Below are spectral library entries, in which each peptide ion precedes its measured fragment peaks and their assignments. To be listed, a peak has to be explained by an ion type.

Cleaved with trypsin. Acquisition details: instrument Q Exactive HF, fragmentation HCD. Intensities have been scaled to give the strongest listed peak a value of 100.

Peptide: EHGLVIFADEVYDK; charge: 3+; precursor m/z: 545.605
110.072   6 "imm(H)"
120.081   100 "imm(F)"
129.103   14 "y1-H2O"
130.087   12 "y1-NH3"
136.075   22 "imm(Y)"
147.113   18 "y1"
187.072   5 "internal AD"
219.112   5 "b4++"
245.077   11 "internal DE"
262.140   16 "y2"
267.107   3 "b2"
316.113   4 "internal ADE"
324.133   11 "b3"
344.146   4 "internal DEV"
419.201   4 "b4-H2O"
425.199   22 "y3"
437.215   16 "b4"
518.273   15 "b5-H2O"
524.273   5 "y4"
536.283   32 "b5"
649.368   27 "b6"
653.309   4 "y5"
768.338   14 "y6"
839.377   22 "y7"
986.449   5 "y8"
ID confidence: firm, 99%

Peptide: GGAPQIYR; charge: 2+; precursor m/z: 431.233
101.071   12 "imm(Q)"
115.050   8 "b2"
129.066   9 "internal GA"
136.076   17 "imm(Y)"
175.119   30 "y1"
186.087   12 "b3"
226.118   21 "internal PQ"
330.179   23 "y5-NH3++"
338.181   13 "y2"
338.692   100 "y5++"
451.266   46 "y3"
562.300   12 "y4-NH3"
579.325   39 "y4"
676.376   68 "y5"
ID confidence: firm, 99%

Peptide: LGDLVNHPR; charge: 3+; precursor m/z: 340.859
110.072   25 "imm(H)"
143.118   10 "a2"
171.113   10 "b2"
173.055   9 "internal GD"
175.119   31 "y1"
201.123   32 "internal DL-CO"
205.119   9 "y3++"
229.119   11 "internal DL"
255.144   8 "y2-NH3"
262.141   11 "y4++"
272.171   67 "y2"
286.140   38 "b3"
311.675   17 "y5++"
368.217   18 "y6++"
409.230   29 "y3"
454.241   13 "y8++"
506.249   13 "y4-NH3"
523.274   100 "y4"
622.341   61 "y5"
735.424   11 "y6"
ID confidence: firm, 99%